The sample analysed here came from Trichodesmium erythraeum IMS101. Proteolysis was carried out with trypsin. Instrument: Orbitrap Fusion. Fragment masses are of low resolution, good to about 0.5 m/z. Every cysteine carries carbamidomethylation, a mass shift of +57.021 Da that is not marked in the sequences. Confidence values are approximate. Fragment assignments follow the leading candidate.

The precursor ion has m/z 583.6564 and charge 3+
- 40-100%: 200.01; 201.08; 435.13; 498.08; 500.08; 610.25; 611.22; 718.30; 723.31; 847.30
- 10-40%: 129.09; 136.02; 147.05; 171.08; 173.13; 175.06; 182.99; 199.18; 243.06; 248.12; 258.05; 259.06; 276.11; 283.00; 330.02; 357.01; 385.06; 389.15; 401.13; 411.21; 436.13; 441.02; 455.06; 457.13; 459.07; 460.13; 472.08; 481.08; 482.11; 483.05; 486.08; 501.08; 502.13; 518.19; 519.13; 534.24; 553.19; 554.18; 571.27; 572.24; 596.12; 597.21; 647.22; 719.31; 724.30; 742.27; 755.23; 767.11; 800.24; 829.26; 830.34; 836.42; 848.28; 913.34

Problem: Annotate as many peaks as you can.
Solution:
y1+ +K: 147.05
y2+ +T: 248.12
y3+ +Y: 411.21
y5+ +AA: 553.19
y6+ +G: 610.25
y7+ +I: 723.31
y8+ +L: 836.42
b8+: 800.24
b8++: 401.13
b9+ +L: 913.34
b9++: 457.13
a2+: 173.13
immonium Y: 136.02
y6+ iso1: 611.22
y7+ iso1: 724.30

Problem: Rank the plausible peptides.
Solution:
1) ISVQSNGNLLIGAAYTK (very strong, 99%)

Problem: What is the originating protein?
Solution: Transcriptional regulator AbrB (Tery_1859, Q114F9), residues 82 to 98.